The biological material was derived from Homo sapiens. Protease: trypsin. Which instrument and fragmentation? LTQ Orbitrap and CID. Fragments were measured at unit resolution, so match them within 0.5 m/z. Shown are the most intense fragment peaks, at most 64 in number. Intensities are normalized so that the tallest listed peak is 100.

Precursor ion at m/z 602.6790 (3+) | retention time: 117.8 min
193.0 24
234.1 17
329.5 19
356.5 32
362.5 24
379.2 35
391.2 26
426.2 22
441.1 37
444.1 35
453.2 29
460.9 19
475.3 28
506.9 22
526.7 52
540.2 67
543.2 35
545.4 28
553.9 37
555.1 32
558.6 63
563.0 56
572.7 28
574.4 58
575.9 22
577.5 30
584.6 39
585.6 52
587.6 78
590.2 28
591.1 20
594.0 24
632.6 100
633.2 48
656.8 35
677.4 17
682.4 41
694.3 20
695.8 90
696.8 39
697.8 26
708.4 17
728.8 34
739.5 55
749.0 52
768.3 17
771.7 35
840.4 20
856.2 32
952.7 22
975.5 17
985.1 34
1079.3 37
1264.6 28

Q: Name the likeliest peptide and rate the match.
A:
1) VNFIHLILEALVDGPR (confidence 99%)

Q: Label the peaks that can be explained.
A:
y4: 444.1
y5 +V: 543.2
y8 +EAL: 856.2
b6^2: 362.5
b9^2 +ILE: 540.2
b10^2 +A: 575.9
b11^2 +L: 632.6
b12^2 +V: 682.4
b13^2 +D: 739.5
b14^2 +G: 768.3
y4-H2O: 426.2